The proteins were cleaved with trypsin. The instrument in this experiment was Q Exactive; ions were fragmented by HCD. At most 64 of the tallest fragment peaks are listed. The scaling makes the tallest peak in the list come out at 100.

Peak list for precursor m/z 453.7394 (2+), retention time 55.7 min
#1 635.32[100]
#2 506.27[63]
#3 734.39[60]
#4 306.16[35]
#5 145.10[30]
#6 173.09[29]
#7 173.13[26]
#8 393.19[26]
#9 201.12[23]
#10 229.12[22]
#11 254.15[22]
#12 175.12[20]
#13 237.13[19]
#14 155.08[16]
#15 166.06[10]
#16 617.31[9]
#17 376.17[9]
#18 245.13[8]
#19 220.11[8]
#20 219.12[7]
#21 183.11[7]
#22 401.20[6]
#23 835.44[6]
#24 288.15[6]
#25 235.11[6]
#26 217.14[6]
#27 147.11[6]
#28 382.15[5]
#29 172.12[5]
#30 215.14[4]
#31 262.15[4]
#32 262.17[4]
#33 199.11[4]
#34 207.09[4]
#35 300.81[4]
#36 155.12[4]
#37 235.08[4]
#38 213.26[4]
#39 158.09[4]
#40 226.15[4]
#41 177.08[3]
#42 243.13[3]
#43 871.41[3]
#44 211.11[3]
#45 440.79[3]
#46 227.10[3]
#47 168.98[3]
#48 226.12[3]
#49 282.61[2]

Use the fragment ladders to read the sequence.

For precursor m/z 453.7394 and charge 2+: neutral mass 905.464 Da.

y-ion ladder, read starting at the C-terminus, from H2O plus a proton (19.018):
y1 175.12: +156.10 = R
y3 393.19: +218.07 = a mass that would fit A + M(+15.99), or M + S
y4 506.27: +113.08 = L/I
y5 635.32: +129.05 = E
y6 734.39: +99.07 = V
y7 835.44: +101.05 = T
Final y -> MH+: 71.03 = A

b ions in order from the N-terminus, measured from a proton (1.007):
b2 173.09: +172.08 = a mass that would fit A + T
b4 401.20: +228.11 = a mass that would fit D + L/I, or E + V, or M + P

Putting the steps together: ATVEL{218.07}R. This is not a full sequence. Any L could be I.

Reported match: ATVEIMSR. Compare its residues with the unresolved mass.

218.07: MS, 218.073 by calculation
Total: 905.464 Da calculated, 905.464 Da from the precursor.

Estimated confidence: 0.99
Assigned peaks:
mz,ion
635.32,y5
506.27,y4
734.39,y6
145.10,a2
173.09,b2
173.13,internal-TV-CO
393.19,y3
201.12,internal-TV
229.12,internal-VE
254.15,b3-H2O
175.12,y1
155.08,b2-H2O
617.31,y5-H2O
376.17,y3-NH3
245.13,y2-NH3
183.11,internal-TV-H2O
401.20,b4
835.44,y7
215.14,internal-EI-CO
158.09,y1-NH3
243.13,internal-EI
211.11,internal-VE-H2O